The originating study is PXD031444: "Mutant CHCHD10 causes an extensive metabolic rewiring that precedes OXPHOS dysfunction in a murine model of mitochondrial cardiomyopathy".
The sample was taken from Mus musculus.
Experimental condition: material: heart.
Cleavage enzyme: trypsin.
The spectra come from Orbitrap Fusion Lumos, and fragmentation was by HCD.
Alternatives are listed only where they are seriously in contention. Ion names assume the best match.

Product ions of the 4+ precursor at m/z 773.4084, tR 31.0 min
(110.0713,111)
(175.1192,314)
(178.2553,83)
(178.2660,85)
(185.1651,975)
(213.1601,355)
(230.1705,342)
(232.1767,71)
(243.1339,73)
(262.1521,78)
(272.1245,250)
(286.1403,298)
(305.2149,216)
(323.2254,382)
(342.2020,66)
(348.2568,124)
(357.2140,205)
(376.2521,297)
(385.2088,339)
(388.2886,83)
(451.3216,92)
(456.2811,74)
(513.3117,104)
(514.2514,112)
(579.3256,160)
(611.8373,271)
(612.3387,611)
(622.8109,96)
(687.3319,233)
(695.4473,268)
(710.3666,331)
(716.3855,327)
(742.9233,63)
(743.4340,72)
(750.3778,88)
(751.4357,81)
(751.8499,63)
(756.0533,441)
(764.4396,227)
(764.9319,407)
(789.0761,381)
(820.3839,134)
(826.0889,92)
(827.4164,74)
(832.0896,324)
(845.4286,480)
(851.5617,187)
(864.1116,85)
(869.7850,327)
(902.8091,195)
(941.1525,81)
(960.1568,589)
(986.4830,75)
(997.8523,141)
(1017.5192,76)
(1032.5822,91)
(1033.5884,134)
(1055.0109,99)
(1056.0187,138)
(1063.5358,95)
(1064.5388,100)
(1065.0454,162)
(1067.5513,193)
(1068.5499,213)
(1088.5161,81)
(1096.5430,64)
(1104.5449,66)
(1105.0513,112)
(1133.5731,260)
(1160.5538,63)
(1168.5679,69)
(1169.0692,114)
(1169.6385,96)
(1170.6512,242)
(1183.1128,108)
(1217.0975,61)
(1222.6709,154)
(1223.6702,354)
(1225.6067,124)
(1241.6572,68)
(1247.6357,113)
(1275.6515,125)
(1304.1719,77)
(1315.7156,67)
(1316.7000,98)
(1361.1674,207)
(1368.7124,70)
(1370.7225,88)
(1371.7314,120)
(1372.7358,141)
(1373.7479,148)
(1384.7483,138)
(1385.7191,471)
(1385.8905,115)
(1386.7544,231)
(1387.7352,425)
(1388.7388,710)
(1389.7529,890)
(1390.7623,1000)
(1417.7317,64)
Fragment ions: y(1) +R 175.1192, y(2) +S 262.1521, y(5) +GFI 579.3256, y(6) +H 716.3855, y(7) +E 845.4286, y(9) +QD 1088.5161, y(10)++ +R 622.8109, y(11)++ +E 687.3319, y(12)++ +E 751.8499, y(13)++ +H 820.3839, y(15)++ +GK(+304.21) 1065.0454, y(15)+++ 710.3666, y(16)++ +H 1133.5731, y(16)+++ 756.0533, y(17)++ +V 1183.1128, y(17)+++ 789.0761, y(18)++ +E 1247.6357, y(18)+++ 832.0896, y(19)++ +I 1304.1719, y(19)+++ 869.7850, y(20)+++ +V 902.8091, y(21)+++ +D 941.1525, y(22)+++ +G 960.1568, y(23)+++ +L 997.8523, b(2) +VL 213.1601, b(4) +GD 385.2088, y(7)-H2O 827.4164, a(2) 185.1651, a(4) 357.2140, internal GDV 272.1245, internal LGD 286.1403, internal VIE 342.2020, immonium H 110.0713, tag ion 305.2149
Possible peptides:
  VLGDVIEVHGK(+304.21)HEERQDEHGFISR (almost certain, 99%)
Modified residues: a TMTpro tag on K11; Molecular formula: C128[13C]7H213N39[15N]2O42; Calculated monoisotopic mass: 3089.5967 Da; Cleavages seen: 19 of 23; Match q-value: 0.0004